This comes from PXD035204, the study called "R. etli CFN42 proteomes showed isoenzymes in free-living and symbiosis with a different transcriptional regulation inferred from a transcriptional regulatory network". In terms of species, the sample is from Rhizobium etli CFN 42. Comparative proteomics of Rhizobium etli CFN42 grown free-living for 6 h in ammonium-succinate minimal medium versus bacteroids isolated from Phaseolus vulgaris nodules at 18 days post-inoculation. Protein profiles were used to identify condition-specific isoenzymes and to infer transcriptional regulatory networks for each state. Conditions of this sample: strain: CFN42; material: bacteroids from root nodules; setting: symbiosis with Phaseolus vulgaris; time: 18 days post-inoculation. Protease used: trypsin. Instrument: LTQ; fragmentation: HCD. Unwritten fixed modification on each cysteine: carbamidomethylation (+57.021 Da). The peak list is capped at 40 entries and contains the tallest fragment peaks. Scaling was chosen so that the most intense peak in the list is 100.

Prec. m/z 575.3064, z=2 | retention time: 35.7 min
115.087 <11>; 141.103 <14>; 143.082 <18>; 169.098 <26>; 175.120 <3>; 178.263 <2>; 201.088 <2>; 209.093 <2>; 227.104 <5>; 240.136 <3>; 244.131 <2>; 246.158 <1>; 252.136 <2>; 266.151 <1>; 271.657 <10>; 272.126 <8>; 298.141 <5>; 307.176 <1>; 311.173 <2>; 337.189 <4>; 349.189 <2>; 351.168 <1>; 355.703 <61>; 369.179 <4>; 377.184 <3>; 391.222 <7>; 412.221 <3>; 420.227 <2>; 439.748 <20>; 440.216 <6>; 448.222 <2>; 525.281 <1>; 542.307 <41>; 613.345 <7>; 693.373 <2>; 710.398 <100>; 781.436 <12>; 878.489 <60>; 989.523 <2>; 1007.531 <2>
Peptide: AAEPAPAPAQAR
Confidence in the match: firm
Theoretical neutral mass: 1148.5938 Da
Precursor mass error: +3.8 ppm
Explained intensity: 95%
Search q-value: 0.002
Species: Rhizobium etli
Precursor neutral mass: 1148.598 Da
Peaks accounted for:
175.120 → y1
246.158 → y2
542.307 → y5
613.345 → y6
307.176 → y6++
710.398 → y7
355.703 → y7++
781.436 → y8
391.222 → y8++
878.489 → y9
439.748 → y9++
1007.531 → y10
143.082 → b2
272.126 → b3
369.179 → b4
440.216 → b5
525.281 → y5-NH3
693.373 → y7-NH3
989.523 → y10-H2O
351.168 → b4-H2O
115.087 → a2
244.131 → a3
412.221 → a5
141.103 → internal-PA-CO
169.098 → internal-PA
201.088 → internal-AE
209.093 → internal-EP-H2O
227.104 → internal-EP
240.136 → internal-APA
266.151 → internal-PAP
298.141 → internal-AEP
337.189 → internal-PAPA